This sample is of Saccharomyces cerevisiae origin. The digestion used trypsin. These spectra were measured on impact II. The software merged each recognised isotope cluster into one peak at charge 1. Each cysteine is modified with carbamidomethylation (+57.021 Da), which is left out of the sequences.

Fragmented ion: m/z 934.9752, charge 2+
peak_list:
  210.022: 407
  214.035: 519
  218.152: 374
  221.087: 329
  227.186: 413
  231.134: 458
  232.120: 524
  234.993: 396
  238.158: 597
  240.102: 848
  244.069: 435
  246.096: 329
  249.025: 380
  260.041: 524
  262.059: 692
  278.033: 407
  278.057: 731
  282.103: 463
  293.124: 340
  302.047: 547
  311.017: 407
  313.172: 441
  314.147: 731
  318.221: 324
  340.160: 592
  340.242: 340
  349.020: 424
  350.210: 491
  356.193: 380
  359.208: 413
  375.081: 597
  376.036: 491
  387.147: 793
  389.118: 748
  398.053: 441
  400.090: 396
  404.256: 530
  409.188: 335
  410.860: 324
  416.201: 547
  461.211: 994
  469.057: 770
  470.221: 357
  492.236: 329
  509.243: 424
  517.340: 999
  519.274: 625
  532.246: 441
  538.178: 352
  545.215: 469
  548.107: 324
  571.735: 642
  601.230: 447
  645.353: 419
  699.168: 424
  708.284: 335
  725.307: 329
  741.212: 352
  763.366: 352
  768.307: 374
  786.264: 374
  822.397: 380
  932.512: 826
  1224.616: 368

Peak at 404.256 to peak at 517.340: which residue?
That is a gap of 113.084, so it matches leucine or isoleucine (L/I) (residue mass 113.084).

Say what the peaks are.
y_5 = 517.340; b_4 = 461.211; y_9 = 932.512; b_3 = 314.147; y_4 = 404.256; b_5 = 532.246; y_2 = 218.152; y_11 = 1224.616

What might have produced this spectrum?
GQQFALYESEAQLSVAK (prob. 0.99)

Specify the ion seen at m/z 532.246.
m/z: 532.246 | Ion: b_5 | Description: the first 5 residues (GQQFA), charge 1+

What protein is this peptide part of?
Small ribosomal subunit protein uS17m (MRPS17, Q03246), residues 82 to 98.